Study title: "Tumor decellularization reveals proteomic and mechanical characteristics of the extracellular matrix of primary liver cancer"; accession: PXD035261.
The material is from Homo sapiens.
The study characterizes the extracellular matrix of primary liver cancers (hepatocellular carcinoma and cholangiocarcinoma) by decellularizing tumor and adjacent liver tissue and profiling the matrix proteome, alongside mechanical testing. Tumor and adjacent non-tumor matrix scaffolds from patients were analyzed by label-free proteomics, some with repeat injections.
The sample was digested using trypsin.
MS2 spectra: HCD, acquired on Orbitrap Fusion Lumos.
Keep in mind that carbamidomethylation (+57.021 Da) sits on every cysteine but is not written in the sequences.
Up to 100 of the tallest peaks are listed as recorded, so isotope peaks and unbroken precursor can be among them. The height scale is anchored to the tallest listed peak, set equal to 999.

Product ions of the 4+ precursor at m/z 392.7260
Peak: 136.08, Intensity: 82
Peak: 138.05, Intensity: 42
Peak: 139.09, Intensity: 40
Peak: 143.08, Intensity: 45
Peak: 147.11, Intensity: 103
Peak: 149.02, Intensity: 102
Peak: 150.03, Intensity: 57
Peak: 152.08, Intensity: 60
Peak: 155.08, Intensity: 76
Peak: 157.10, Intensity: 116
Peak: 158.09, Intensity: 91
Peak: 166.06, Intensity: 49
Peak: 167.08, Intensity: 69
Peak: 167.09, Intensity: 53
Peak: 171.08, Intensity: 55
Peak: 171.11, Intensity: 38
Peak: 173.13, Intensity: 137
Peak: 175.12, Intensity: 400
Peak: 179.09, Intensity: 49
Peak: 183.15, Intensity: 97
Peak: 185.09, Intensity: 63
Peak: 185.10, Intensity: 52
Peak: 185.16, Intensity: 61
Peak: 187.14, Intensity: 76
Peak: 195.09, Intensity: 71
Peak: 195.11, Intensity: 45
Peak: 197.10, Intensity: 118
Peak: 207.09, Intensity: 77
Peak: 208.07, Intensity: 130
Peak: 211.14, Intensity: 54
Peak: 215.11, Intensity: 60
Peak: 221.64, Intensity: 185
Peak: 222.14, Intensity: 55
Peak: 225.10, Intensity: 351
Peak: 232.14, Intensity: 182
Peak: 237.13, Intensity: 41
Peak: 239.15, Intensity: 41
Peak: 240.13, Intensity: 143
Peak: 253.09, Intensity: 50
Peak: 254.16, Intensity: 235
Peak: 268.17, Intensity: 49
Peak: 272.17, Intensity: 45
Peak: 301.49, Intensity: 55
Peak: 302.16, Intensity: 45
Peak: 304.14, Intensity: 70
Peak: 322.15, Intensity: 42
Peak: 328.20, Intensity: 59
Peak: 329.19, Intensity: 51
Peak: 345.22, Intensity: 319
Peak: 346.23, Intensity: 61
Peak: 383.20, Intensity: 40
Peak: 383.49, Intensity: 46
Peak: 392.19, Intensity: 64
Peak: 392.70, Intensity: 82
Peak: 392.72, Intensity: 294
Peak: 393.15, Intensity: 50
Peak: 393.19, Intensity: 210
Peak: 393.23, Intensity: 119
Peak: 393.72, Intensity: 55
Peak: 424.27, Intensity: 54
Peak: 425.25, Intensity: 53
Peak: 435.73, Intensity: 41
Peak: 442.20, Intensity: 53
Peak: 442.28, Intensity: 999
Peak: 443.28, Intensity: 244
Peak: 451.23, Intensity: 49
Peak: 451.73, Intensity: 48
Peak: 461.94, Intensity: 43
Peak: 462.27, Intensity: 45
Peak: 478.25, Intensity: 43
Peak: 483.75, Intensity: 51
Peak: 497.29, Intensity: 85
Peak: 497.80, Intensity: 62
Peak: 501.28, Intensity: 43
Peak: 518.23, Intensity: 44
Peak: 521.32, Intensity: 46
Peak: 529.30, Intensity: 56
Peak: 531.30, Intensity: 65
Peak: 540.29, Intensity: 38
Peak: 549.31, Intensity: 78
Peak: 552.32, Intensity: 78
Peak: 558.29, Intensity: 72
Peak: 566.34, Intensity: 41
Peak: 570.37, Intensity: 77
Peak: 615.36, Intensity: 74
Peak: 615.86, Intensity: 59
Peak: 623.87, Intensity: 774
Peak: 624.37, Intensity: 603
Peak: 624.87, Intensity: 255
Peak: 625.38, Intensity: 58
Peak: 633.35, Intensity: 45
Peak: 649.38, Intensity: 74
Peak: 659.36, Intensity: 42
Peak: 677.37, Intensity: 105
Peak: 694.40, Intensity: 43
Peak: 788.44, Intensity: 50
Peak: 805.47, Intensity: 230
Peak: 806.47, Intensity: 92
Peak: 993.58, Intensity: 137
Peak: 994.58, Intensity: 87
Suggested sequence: PSHPRPPTQKPLGR
Confidence: secure
Molecular formula: C69H114N24O18
Precursor error: +0.4 ppm
Protein: Latent-transforming growth factor beta-binding protein 3 (LTBP3, Q9NS15)
Location: 265-278
Order not shown by the fragments: P1-S2, P4-R5, P6-T8
What each peak is: 157.10 is a2 | 158.09 is y1-NH3 | 167.08 is b2-H2O | 171.11 is int(LG) | 175.12 is y1 | 183.15 is int(PL-CO) | 185.09 is b2 | 195.11 is int(PP) | 197.10 is int(SH-CO) | 207.09 is int(SH-H2O) | 211.14 is int(PL) | 215.11 is y2-NH3 | 221.64 is y4++ | 222.14 is y4++ isotope | 225.10 is int(SH) | 232.14 is y2 | 254.16 is int(PR) | 268.17 is int(PLG) | 304.14 is b3-H2O | 322.15 is b3 | 328.20 is y3-NH3 | 345.22 is y3 | 346.23 is y3 isotope | 392.72 is parent++++ | 424.27 is y4-H2O | 425.25 is y4-NH3 | 435.73 is b8++ | 442.28 is y4 | 443.28 is y4 isotope | 461.94 is y12+++ | 462.27 is y12+++ isotope | 478.25 is int(SHPR) | 497.29 is y9++ | 497.80 is y9++ isotope | 549.31 is int(PRPPT) | 552.32 is int(PPTQK) | 566.34 is y10-H2O++ | 570.37 is y5 | 615.36 is y11-NH3++ | 615.86 is y11-NH3++ isotope | 623.87 is y11++ | 624.37 is y11++ isotope | 624.87 is y11++ 2nd isotope | 625.38 is y11++ 3rd isotope | 677.37 is int(PRPPTQ) | 993.58 is y9 | 994.58 is y9 isotope